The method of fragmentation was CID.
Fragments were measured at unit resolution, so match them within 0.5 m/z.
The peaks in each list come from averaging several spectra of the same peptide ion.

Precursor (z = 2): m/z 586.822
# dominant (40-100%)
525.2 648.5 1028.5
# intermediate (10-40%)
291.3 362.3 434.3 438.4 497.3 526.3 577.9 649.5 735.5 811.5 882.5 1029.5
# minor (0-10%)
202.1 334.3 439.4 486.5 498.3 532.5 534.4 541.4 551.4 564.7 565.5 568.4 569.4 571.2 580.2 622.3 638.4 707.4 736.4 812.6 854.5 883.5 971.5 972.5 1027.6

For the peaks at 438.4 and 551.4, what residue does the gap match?
A difference of 113.0 is observed; it matches leucine or isoleucine (L/I), residue mass 113.1.

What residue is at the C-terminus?
The residue is lysine (K).

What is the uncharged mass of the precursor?
Result 1171.629 Da; calc: (m/z − 1.00728) × 2.

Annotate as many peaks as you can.
y(1) 291.3; y(2) 438.4; y(3) 551.4; y(4) 648.5; y(5) 811.5; y(6) 971.5; y(6)^2+ 486.5; b(1) 202.1; b(2) 362.3; b(3) 525.2; b(4) 622.3; b(5) 735.5; b(6) 882.5; y(3)-NH3 534.4; a(2) 334.3; a(3) 497.3; a(5) 707.4; a(6) 854.5; parent-H2O^2+ 577.9; y(2) 13C 439.4; b(3) 13C 526.3; y(4) 13C 649.5; b(5) 13C 736.4; y(5) 13C 812.6; b(6) 13C 883.5; y(6) 13C 972.5

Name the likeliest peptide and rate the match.
(itraq4)-GC(cam)YPIFK(itraq4)
Certainty: almost certain, 99%
Close rivals: n/a

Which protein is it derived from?
Large ribosomal subunit protein uL22c (rpl22, P56795), residues 53 to 59.

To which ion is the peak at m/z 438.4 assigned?
At m/z 438.4 the ion is y(2), which denotes the last 2 residues (FK), charge 1+.